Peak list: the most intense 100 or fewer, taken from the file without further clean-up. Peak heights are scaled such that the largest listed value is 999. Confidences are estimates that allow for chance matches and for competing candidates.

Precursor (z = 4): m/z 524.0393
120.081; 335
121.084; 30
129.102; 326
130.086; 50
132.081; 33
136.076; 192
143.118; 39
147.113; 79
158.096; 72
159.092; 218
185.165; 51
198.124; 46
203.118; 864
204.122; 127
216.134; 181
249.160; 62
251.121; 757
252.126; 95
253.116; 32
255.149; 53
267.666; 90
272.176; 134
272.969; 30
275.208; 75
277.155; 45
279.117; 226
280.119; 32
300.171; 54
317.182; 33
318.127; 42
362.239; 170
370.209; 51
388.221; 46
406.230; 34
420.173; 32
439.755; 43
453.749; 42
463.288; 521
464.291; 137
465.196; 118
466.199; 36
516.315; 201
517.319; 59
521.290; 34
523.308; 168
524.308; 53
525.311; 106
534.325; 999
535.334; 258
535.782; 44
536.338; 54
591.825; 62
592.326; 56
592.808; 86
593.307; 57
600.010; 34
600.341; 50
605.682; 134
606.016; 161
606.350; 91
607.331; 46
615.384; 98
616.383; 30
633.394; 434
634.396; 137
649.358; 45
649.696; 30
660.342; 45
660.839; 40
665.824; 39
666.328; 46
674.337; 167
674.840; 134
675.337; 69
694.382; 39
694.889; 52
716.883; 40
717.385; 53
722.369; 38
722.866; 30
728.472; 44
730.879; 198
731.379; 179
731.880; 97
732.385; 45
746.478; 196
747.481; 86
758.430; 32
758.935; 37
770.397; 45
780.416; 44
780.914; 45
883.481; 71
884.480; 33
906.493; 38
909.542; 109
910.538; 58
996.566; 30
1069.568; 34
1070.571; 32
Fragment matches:
- 147.113: y1 +K
- 275.208: y2 +K
- 362.239: y3 +S
- 463.288: y4 +T
- 534.325: y5 +A
- 267.666: y5²⁺
- 633.394: y6 +V
- 746.478: y7 +L
- 909.542: y8 +Y
- 694.382: y12²⁺
- 758.430: y13²⁺ +K
- 605.682: y15³⁺ +WI
- 649.358: y16³⁺ +M
- 279.117: b2 +FM
- 465.196: b3 +W
- 592.808: b9²⁺
- 674.337: b10²⁺ +Y
- 730.879: b11²⁺ +L
- 780.416: b12²⁺ +V
- 129.102: y1-H2O
- 130.086: y1-NH3
- 516.315: y5-H2O
- 615.384: y6-H2O
- 728.472: y7-H2O
- 665.824: b10-NH3²⁺
- 722.369: b11-NH3²⁺
- 251.121: a2
- 198.124: int(SK-H2O)
- 216.134: int(SK)
- 249.160: int(LY-CO)
- 272.176: int(WI-CO)
- 277.155: int(LY)
- 300.171: int(WI)
- 317.182: int(TSK)
- 318.127: int(MW)
- 388.221: int(ATSK)
- 120.081: F immonium
- 136.076: Y immonium
- 159.092: W immonium
- 121.084: F immonium iso1
- 252.126: a2 iso1
- 280.119: b2 iso1
- 464.291: y4 iso1
- 466.199: b3 iso1
- 517.319: y5-H2O iso1
- 593.307: b9²⁺ iso1
- 606.016: y15³⁺ iso1
- 606.350: y15³⁺ iso2
- 616.383: y6-H2O iso1
- 634.396: y6 iso1
- 649.696: y16³⁺ iso1
- 666.328: b10-NH3²⁺ iso1
- 674.840: b10²⁺ iso1
- 675.337: b10²⁺ iso2
- 694.889: y12²⁺ iso1
- 722.866: b11-NH3²⁺ iso1
- 731.379: b11²⁺ iso1
- 731.880: b11²⁺ iso2
- 732.385: b11²⁺ iso3
- 747.481: y7 iso1
- 758.935: y13²⁺ iso1
- 780.914: b12²⁺ iso1
- 910.538: y8 iso1
Best candidate: FMWIKHNNLYLVATSKK - very strong
PTMs: none; Theoretical neutral mass: 2092.1292 Da; Mass error: -0.5 ppm; Bond coverage: 13 of 16; Organism: Homo sapiens; Order taken from the database: H6-L9

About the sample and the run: Source species: Homo sapiens. Protease used: trypsin. Fragmented by HCD.